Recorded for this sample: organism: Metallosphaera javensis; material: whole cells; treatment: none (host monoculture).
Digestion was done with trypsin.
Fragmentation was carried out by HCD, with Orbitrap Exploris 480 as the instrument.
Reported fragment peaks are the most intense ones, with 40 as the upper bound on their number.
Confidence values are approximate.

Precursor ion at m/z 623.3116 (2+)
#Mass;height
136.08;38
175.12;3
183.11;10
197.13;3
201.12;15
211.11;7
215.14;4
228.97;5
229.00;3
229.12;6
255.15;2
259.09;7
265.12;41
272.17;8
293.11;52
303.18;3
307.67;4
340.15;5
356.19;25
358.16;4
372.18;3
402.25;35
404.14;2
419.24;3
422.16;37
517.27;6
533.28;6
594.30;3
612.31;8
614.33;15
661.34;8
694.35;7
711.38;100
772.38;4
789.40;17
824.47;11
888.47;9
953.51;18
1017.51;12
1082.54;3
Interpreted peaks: 789.40 y6+, 201.12 a2+, 1017.51 y8+, 888.47 y7+, 272.17 y2+, 661.34 y5+, 211.11 b2-H2O+, 533.28 y4+, 229.12 b2+, 340.15 b3-H2O+, 358.16 b3+, 772.38 y6-NH3+, 419.24 y3+, 175.12 y1+, 255.15 y2-NH3+
Candidate: EVEVQQNFPR [probable, 90%]
Modifications: none
Calculated monoisotopic mass: 1244.6149 Da
Cleavages seen: 8 of 9
Measured neutral mass: 1244.609 Da
Order not fixed by the main ion series: E1-V2